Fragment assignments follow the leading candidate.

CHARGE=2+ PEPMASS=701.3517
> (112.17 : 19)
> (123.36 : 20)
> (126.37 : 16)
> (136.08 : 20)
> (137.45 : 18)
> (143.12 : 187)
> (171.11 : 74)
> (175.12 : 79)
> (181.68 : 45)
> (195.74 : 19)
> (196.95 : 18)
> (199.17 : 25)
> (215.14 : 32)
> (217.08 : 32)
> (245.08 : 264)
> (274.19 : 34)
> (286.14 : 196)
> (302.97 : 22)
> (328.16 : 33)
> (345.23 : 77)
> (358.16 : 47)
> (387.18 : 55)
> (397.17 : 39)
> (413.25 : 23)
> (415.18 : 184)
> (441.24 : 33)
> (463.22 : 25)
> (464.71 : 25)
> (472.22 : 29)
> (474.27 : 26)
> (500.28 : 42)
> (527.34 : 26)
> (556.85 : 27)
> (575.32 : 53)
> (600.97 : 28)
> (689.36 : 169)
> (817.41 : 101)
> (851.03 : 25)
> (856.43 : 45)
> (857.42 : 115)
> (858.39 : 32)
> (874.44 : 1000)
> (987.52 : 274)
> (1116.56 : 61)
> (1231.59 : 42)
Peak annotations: 143.12 is a2, 171.11 is b2, 175.12 is y1, 217.08 is internal DE-28, 245.08 is internal DE, 274.19 is y2, 286.14 is b3, 345.23 is y3, 358.16 is internal LDE, 387.18 is a4, 397.17 is b4-18, 415.18 is b4, 474.27 is y4, 575.32 is y5, 689.36 is y6, 817.41 is y7, 856.43 is y8-18, 857.42 is y8-17, 874.44 is y8, 987.52 is y9, 1116.56 is y10, 1231.59 is y11
Interpretation: GLDEIGQNTEAVR (0.99)
PTMs: none
Formula: C57H96N18O23
Monoisotopic mass: 1400.6896 Da
Share of listed intensity explained: 84%
Backbone bonds with an ion: 11 of 12
Observed mass: 1400.689 Da

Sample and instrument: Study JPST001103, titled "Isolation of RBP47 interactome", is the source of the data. Sample from Arabidopsis thaliana. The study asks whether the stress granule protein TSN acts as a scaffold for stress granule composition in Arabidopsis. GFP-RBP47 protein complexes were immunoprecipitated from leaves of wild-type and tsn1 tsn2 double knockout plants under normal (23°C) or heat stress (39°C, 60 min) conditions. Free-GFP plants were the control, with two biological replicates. Sample conditions: material: leaf; extract: anti-GFP immunoprecipitate, on-bead tryptic digest. Proteolysis: trypsin. The instrument used was LTQ Orbitrap.